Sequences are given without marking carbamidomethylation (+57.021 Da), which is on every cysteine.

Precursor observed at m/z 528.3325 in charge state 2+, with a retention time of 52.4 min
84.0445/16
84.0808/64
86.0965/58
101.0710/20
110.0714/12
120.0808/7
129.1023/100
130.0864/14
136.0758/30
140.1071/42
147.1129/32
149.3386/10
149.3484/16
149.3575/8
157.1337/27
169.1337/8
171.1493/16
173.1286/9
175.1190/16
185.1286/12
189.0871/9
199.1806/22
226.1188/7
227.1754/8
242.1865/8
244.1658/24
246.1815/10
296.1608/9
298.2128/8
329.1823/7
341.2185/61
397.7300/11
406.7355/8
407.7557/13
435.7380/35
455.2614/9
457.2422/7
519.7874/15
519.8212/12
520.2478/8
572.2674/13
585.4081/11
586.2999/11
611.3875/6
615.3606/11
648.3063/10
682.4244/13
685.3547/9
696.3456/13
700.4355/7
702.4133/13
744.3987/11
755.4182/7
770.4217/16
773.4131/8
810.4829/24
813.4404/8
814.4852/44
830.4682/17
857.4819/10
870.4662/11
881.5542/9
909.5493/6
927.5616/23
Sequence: KLNDLIK(+56.03)R (probable, 90%)
Molecular formula: C47H86N14O13 | Calculated monoisotopic mass: 1054.6499 Da | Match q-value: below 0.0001 | Neutral mass: 1054.650 Da
Marked peaks:
y1 175.1190
y4 585.4081
y5 700.4355
y6 814.4852
y7 927.5616
b2 242.1865
b7 881.5542
y5-H2O 682.4244
y7-H2O 909.5493
parent-NH3²⁺ 519.8212
K-NH3 immonium 84.0808
L/I immonium 86.0965

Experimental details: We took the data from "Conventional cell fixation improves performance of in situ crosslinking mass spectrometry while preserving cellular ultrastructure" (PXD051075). Organisms in this study: Escherichia coli and Homo sapiens. The sample: strain: A549; material: cells; treatment: no fixation; dose: 1 mM labeling reagent; time: 30 min labeling; medium: Ham's F-12K with 10% FBS. Protein cleavage by trypsin. Acquired on Orbitrap Eclipse with HCD.